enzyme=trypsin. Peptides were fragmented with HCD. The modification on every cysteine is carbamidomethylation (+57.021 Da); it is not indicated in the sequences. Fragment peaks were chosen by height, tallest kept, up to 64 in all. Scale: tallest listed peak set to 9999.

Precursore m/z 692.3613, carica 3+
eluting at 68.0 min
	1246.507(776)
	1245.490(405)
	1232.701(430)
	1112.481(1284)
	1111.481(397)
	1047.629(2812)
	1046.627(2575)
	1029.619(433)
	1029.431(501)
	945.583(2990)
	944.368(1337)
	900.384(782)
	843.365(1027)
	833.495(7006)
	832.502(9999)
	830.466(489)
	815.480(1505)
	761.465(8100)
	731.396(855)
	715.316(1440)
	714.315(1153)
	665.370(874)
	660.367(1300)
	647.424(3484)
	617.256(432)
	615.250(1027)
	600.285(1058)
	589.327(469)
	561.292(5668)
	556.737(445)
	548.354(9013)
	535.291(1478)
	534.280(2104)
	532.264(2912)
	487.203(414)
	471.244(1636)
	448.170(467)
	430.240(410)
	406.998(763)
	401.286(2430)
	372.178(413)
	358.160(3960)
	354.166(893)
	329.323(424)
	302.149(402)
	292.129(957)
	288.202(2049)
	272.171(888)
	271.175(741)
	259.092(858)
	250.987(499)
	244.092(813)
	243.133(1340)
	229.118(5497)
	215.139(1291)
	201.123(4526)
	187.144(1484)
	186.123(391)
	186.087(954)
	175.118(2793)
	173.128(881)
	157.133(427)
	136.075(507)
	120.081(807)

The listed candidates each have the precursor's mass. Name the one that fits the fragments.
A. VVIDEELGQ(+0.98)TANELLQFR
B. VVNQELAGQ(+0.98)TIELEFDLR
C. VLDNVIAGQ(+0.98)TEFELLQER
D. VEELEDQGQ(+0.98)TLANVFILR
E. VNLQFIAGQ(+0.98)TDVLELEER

D, peptide VEELEDQGQ(+0.98)TLANVFILR.

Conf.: probable
Assigned peaks: 175.118 y1, 288.202 y2, 401.286 y3, 548.354 y4, 647.424 y5, 761.465 y6, 832.502 y7, 945.583 y8, 1046.627 y9, 1232.701 y11, 229.118 b2, 358.160 b3, 471.244 b4, 600.285 b5, 715.316 b6, 843.365 b7, 900.384 b8, 1029.431 b9, 271.175 y2-NH3, 815.480 y7-NH3, 1112.481 b10-H2O, 201.123 a2, 186.087 internal QG, 187.144 internal TL-CO, 215.139 internal TL, 243.133 internal EL, 244.092 internal DQ, 259.092 internal EE, 354.166 internal EEL-H2O, 372.178 internal EEL, 487.203 internal ELED, 120.081 immonium F, 1047.629 y9+i